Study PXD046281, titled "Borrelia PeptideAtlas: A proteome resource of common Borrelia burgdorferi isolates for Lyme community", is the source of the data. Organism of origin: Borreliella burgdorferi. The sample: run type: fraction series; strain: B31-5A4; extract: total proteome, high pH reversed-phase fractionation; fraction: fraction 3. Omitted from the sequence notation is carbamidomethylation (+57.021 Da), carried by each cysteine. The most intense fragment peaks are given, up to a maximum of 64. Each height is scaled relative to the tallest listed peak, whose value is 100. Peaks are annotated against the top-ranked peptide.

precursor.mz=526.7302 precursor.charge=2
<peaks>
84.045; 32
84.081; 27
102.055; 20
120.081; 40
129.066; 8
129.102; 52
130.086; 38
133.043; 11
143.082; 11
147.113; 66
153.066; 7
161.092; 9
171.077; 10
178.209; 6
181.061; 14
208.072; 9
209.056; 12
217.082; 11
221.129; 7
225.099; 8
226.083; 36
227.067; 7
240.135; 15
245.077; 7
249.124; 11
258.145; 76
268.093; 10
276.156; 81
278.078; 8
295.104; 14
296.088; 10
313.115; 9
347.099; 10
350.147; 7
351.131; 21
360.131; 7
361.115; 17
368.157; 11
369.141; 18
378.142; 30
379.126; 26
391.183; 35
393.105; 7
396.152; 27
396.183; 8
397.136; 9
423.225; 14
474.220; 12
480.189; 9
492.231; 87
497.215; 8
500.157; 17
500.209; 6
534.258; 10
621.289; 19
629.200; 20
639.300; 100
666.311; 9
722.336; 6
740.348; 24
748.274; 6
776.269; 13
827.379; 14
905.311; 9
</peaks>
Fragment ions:
| m/z | ion |
|---|---|
| 84.045 | a1 |
| 84.081 | immonium K-NH3 |
| 102.055 | immonium E |
| 120.081 | immonium F |
| 129.102 | y1-H2O |
| 130.086 | y1-NH3 |
| 147.113 | y1 |
| 208.072 | b2-H2O |
| 209.056 | b2-NH3 |
| 217.082 | internal-TD |
| 221.129 | internal-TF-CO |
| 226.083 | b2 |
| 227.067 | internal-DE-H2O |
| 245.077 | internal-DE |
| 249.124 | internal-TF |
| 258.145 | y2-H2O |
| 276.156 | y2 |
| 295.104 | b3-H2O |
| 296.088 | b3-NH3 |
| 313.115 | b3 |
| 391.183 | y3 |
| 396.152 | b4-H2O |
| 397.136 | b4-NH3 |
| 474.220 | y4-H2O |
| 492.231 | y4 |
| 621.289 | y5-H2O |
| 639.300 | y5 |
| 722.336 | y6-H2O |
| 740.348 | y6 |
| 827.379 | y7 |
Rank 1: (-18.01)-ENSTFTDEK (99%)
Chemical formula: C44H65N11O19 | Calculated monoisotopic mass: 1051.4458 Da | Intensity explained: 69% | Residues whose order the peaks leave open: E1-N2